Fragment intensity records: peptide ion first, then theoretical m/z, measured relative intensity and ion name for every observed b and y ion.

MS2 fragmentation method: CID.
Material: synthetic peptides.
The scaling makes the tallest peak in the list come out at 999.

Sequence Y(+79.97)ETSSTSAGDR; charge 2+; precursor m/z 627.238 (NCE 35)
347.167 180 y3
373.080 250 b2
390.678 60 y8^2+
418.204 120 y4
474.127 240 b3
505.237 579 y5
505.723 320 y10^2+
561.159 240 b4
606.284 999 y6
648.191 70 b5
693.316 370 y7
749.239 190 b6
780.348 480 y8
881.396 619 y9
907.308 110 b8
1010.439 20 y10
1079.356 150 b10

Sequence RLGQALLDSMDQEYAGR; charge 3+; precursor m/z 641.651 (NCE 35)
228.140 88 b4^2+
232.140 206 y2
233.624 29 y4^2+
263.658 29 b5^2+
298.145 59 y5^2+
303.178 323 y3
320.200 88 b6^2+
327.214 59 b3
362.175 88 y6^2+
376.742 147 b7^2+
419.688 147 y7^2+
434.256 118 b8^2+
455.272 206 b4
466.241 676 y4
477.772 353 b9^2+
485.208 206 y8^2+
526.310 441 b5
528.724 323 y9^2+
543.292 441 b10^2+
586.238 88 y10^2+
595.283 617 y5
600.806 294 b11^2+
664.835 411 b12^2+
699.322 118 y12^2+
723.342 294 y6
729.356 735 b13^2+
734.840 147 y13^2+
752.478 294 b7
798.870 118 y14^2+
810.888 382 b14^2+
827.380 264 y15^2+
838.369 852 y7
846.406 999 b15^2+
867.505 294 b8
874.917 206 b16^2+
883.923 235 y16^2+
954.537 118 b9
969.409 147 y8
1056.442 59 y9
1085.577 147 b10
1171.468 88 y10
1200.604 29 b11

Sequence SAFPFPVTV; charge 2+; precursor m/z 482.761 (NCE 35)
159.076 30 b2
219.134 370 y2
306.145 220 b3
318.202 30 y3
403.198 150 b4
415.255 999 y4
550.266 839 b5
562.324 70 y5
647.319 40 b6
659.376 490 y6
746.387 539 b7
806.445 60 y7
847.435 310 b8

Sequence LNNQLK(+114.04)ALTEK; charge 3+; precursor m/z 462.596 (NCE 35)
147.113 30 y1
228.134 100 b2
245.647 20 y4^2+
276.155 40 y2
281.166 10 y5^2+
342.177 30 b3
377.203 340 y3
402.235 979 y6^2+
413.233 160 b6^2+
448.751 50 b7^2+
470.236 150 b4
490.287 340 y4
505.293 50 b8^2+
522.806 60 y8^2+
555.817 60 b9^2+
561.324 999 y5
579.828 380 y9^2+
583.320 300 b5
620.338 50 b10^2+
636.849 490 y10^2+
803.462 70 y6
825.458 10 b6
896.495 20 b7
916.546 20 y7

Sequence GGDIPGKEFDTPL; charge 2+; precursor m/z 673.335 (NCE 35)
229.155 569 y2
230.077 50 b3
330.202 100 y3
343.161 420 b4
440.214 20 b5
445.229 20 y4
497.235 20 b6
502.258 120 y9^2+
508.738 20 b10^2+
559.262 100 b11^2+
592.298 50 y5
607.788 160 b12^2+
616.314 60 y11^2+
625.330 60 b7
644.825 40 y12^2+
721.340 20 y6
754.373 40 b8
849.435 20 y7
901.441 100 b9
906.457 20 y8
1003.509 589 y9
1016.468 140 b10
1116.594 10 y10
1117.516 999 b11